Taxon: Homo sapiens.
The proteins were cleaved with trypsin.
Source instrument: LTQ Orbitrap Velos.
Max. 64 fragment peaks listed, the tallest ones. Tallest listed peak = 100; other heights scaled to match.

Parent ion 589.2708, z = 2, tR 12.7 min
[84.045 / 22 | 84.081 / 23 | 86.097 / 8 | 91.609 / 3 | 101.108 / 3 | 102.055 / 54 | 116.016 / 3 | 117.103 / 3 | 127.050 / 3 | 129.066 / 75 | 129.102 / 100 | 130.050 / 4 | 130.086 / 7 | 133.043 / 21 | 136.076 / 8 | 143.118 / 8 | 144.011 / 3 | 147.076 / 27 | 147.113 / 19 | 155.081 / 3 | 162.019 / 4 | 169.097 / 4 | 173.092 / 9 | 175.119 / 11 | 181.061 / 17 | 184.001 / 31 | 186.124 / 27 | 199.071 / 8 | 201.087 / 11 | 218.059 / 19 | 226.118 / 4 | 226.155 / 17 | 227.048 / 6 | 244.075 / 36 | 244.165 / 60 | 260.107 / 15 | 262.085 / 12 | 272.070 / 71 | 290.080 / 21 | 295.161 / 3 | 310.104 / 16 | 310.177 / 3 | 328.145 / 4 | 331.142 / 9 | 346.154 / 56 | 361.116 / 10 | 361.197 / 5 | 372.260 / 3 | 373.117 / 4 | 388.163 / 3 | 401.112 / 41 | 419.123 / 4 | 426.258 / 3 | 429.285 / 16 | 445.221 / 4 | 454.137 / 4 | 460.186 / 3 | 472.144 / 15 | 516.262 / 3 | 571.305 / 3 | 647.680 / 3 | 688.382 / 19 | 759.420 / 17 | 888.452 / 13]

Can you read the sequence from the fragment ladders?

The precursor appears at m/z 589.2708 with charge 2+; its neutral mass is 1176.527 Da.

Here is the y series, read from the C-terminus and starting from water plus a proton (19.018):
y1 147.113: +128.095 = K
y2 244.165: +97.052 = P
y3 372.260: +128.095 = K
y4 429.285: +57.025 = G
y6 688.382: +259.097 = possibly C(+57.02) + V, or M + Q
y7 759.420: +71.038 = A
y8 888.452: +129.032 = E
From the final y ion to the whole peptide (MH+): 289.08 = possibly C(+57.02) + E

The b series goes from the N-terminus, and its starting value is a proton (1.007):
b2 290.080: +289.073 = possibly C(+57.02) + E
b3 419.123: +129.043 = E

Sequence with mass gaps: {289.073}EA{259.097}GKPK.

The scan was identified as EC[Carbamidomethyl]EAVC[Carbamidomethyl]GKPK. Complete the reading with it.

- EC[Carbamidomethyl]: calculated 289.073, observed 289.073
- VC[Carbamidomethyl]: calculated 259.099, observed 259.097
Total: 1176.527 Da calculated, 1176.527 Da from the precursor.

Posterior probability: 0.99
Labelled peaks: 129.102 y1-H2O, 272.070 b2-H2O, 244.165 y2, 346.154 internal-C[Carbamidomethyl]GK, 102.055 a1, 401.112 b3-H2O, 84.081 immonium K-NH3, 84.045 immonium E-H2O, 133.043 immonium C(cam), 290.080 b2, 147.113 y1, 688.382 y6, 759.420 y7, 226.155 y2-H2O, 429.285 y4, 888.452 y8, 262.085 a2, 361.116 internal-C[Carbamidomethyl]EA, 331.142 internal-AVC[Carbamidomethyl], 130.086 y1-NH3, 419.123 b3, 445.221 internal-VC[Carbamidomethyl]GK, 295.161 y5++, 372.260 y3, 101.108 immonium K, 460.186 internal-C[Carbamidomethyl]EAV, 388.163 internal-AVC[Carbamidomethyl]G